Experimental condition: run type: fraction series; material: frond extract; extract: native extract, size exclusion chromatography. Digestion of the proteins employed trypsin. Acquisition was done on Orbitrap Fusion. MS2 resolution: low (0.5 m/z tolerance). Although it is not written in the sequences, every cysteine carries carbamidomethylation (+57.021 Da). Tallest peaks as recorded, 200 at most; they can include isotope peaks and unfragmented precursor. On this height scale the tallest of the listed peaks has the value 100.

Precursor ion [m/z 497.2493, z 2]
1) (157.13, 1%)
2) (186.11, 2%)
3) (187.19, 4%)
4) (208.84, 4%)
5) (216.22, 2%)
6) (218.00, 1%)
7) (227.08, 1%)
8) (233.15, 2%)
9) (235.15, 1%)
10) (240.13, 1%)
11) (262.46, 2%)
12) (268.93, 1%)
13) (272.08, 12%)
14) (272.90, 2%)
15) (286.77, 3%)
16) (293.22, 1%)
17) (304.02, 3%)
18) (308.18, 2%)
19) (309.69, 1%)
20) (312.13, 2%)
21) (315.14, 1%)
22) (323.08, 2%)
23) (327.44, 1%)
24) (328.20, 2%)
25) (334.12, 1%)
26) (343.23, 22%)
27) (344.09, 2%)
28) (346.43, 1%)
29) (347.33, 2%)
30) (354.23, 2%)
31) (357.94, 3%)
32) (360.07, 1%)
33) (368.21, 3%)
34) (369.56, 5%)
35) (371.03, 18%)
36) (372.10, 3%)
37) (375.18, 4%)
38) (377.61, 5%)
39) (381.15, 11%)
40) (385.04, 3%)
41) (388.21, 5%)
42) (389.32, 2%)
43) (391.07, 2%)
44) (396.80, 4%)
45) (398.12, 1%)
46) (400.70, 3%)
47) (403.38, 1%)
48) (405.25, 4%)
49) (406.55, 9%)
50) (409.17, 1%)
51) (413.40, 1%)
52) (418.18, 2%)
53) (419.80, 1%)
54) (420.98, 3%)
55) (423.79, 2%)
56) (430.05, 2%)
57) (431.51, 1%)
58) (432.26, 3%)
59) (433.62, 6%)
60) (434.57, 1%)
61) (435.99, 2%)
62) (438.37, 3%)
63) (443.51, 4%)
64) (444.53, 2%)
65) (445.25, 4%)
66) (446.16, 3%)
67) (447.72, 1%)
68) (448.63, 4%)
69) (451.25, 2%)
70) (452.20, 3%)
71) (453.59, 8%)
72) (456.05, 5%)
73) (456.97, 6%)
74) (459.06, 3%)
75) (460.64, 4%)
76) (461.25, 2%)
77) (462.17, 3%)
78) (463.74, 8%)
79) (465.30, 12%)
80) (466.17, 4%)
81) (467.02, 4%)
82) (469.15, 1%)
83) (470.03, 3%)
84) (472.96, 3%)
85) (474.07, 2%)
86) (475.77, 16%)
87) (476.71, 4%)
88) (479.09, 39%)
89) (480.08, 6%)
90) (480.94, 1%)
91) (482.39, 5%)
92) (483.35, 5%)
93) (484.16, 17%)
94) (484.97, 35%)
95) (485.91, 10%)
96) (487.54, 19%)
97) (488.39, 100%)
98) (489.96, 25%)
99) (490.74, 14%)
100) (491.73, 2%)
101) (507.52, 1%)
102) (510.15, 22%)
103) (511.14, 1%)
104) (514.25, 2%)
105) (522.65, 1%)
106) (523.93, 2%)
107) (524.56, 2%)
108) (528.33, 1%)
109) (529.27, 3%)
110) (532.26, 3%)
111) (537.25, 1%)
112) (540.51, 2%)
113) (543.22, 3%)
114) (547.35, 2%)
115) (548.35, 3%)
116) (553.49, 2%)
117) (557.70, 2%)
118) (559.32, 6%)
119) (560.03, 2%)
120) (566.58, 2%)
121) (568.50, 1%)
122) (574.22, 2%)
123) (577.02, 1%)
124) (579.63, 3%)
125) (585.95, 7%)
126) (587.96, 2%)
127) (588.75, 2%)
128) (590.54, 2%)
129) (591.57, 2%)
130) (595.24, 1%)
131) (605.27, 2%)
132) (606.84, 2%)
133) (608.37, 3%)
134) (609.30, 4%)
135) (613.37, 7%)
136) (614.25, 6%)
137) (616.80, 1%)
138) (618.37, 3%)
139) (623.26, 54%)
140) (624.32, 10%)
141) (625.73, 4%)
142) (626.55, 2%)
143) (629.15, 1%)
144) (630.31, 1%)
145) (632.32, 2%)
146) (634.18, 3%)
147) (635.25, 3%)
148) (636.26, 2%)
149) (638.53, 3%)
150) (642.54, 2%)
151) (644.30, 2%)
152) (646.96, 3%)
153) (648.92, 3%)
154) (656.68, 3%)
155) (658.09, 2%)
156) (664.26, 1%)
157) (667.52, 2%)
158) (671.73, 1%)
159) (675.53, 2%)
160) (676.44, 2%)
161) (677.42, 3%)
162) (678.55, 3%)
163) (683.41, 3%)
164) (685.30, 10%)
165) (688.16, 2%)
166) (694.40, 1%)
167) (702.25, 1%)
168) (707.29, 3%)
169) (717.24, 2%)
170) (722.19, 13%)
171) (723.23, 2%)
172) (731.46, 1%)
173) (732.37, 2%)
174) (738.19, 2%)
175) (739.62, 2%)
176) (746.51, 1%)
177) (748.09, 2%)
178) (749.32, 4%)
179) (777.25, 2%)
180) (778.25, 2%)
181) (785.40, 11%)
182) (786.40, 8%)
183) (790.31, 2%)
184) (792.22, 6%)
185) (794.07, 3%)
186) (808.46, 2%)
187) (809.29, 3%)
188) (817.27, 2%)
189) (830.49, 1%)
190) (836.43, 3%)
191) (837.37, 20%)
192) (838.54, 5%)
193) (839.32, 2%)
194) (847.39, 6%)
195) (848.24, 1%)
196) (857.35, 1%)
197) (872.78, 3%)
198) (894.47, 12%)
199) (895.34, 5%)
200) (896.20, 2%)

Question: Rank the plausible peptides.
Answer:
  VGDVIESM(ox)K, high, 99%

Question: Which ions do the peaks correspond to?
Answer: 381.15 [y3], 510.15 [y4], 623.26 [y5], 722.19 [y6], 837.37 [y7], 894.47 [y8], 272.08 [b3], 371.03 [b4], 484.16 [b5], 613.37 [b6], 847.39 [b8], 488.39 [p-H2O 2+], 372.10 [b4 13C], 511.14 [y4 13C], 624.32 [y5 13C], 723.23 [y6 13C], 838.54 [y7 13C], 848.24 [b8 13C], 895.34 [y8 13C]

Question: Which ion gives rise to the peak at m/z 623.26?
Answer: m/z 623.26 is assigned as y5, that is, the last 5 residues (IESMK), charge 1+.

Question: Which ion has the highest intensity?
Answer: The ion p-H2O 2+ gives the peak at m/z 488.39; it corresponds to the whole peptide after loss of water.

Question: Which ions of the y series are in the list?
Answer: y3, y4, y5, y6, y7 and y8.

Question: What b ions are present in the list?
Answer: b3, b4, b5, b6 and b8.